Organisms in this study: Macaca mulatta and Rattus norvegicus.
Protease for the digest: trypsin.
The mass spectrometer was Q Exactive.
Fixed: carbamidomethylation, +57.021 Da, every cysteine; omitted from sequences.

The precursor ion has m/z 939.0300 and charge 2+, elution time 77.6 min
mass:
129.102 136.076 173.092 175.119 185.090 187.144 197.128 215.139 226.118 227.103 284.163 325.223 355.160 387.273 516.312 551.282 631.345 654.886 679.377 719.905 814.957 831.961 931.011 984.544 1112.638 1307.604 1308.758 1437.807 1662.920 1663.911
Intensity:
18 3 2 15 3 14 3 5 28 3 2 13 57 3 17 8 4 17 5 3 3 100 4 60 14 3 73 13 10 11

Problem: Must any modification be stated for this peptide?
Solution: No reportable modification.

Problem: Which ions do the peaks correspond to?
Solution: y1 +R at 175.12, y3 +VL at 387.27, y4 +E at 516.31, y5 +D at 631.35, y8 +PQK at 984.54, y9 +K at 1112.64, y11 +PV at 1308.76, y11(2+) at 654.89, y12 +E at 1437.81, y14 +PQ at 1662.92, y14(2+) at 831.96, b2 +TL at 215.14, b2-H2O at 197.13, b5-H2O at 551.28, a2 at 187.14, internal PQ at 226.12, internal EP at 227.10, internal PVK at 325.22, internal PQE at 355.16, internal PQEPVK at 679.38, y14+i at 1663.91

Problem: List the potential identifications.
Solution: TLPQEPVKPQKDEVLR
Confidence in the match: 99%
Next best: none

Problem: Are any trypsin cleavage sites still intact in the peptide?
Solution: 1, on the C-terminal side of K11.

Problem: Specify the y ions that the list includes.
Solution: y1, y3, y4, y5, y8, y9, y11, y12 and y14.

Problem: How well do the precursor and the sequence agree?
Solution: The deviation from the calculated m/z of 939.0282 is +1.9 ppm.

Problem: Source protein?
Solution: Microtubule associated protein 1A (MAP1A, F6VXP6, Macaca mulatta), residues 1310 to 1325 (shared; other genes: 1).